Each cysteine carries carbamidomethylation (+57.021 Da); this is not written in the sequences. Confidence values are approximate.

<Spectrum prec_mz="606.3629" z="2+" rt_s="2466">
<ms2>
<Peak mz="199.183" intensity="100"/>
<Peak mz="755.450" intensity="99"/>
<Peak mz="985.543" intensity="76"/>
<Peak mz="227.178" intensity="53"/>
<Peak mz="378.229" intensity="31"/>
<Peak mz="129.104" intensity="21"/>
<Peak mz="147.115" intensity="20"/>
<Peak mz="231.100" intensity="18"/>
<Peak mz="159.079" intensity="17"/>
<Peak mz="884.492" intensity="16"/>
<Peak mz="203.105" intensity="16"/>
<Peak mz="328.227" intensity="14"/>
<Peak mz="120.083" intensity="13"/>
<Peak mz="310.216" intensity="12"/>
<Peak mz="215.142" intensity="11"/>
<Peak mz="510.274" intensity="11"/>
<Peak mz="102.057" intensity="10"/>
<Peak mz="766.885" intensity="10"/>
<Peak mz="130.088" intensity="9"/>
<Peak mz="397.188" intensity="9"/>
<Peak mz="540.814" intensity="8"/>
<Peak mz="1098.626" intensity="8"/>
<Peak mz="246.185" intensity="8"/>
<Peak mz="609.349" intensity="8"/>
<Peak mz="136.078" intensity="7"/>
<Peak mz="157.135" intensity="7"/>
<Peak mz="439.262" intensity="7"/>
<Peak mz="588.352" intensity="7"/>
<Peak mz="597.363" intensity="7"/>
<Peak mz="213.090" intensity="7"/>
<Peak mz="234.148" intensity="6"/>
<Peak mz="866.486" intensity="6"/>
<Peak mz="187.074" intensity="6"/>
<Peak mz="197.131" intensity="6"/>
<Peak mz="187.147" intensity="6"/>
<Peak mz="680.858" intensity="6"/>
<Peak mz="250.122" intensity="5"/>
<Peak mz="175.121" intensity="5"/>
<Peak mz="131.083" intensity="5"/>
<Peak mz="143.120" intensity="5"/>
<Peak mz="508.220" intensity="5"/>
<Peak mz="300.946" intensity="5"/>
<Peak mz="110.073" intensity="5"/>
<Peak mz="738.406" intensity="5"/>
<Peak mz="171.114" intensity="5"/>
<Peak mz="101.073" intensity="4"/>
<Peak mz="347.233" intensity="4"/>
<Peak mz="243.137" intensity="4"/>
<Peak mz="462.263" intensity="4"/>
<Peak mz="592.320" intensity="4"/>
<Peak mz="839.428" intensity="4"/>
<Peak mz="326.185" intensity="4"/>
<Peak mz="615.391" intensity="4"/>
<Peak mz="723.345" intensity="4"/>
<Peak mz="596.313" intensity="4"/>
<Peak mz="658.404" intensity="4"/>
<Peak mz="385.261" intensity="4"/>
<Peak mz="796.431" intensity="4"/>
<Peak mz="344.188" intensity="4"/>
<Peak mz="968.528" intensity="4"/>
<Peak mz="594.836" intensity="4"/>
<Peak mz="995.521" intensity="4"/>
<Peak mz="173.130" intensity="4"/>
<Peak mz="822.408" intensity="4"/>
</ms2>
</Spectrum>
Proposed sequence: ILTEPNNALVK (0.99)
Elemental formula: C54H94N14O17 | Monoisotopic mass: 1210.6921 Da | Explained intensity: 74% | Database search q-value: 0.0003 | Source protein: ATP-dependent protease ATPase subunit HslU (hslU, A0AAW9K418) | Protein positions: 371-381 | Species: Carnobacterium maltaromaticum | Precursor neutral mass: 1210.711 Da | Order not fixed by the main ion series: P5-L9
Interpreted peaks: 102.057 Imm-E, 129.104 y(1)-H2O, 130.088 y(1)-NH3, 147.115 y(1), 187.147 int LT-CO, 197.131 int LT-H2O, 199.183 a(2), 203.105 int TE-CO, 213.090 int TE-H2O, 215.142 int LT, 227.178 b(2), 231.100 int TE, 246.185 y(2), 310.216 b(3)-H2O, 328.227 b(3), 344.188 int LTE, 378.229 y(7)++, 397.188 int PNNA, 439.262 b(4)-H2O, 510.274 int PNNAL, 540.814 y(10)-H2O++, 755.450 y(7), 866.486 y(8)-H2O, 884.492 y(8), 985.543 y(9), 1098.626 y(10)

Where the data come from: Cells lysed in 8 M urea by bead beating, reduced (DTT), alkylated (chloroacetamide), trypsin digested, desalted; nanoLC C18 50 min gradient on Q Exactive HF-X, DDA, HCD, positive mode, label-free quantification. Sample details: material: bacterial cells; medium: meat simulation medium; time: exponential growth phase. Proteins were subjected to digestion with trypsin. MS instrument: Q Exactive HF-X | fragmentation: HCD.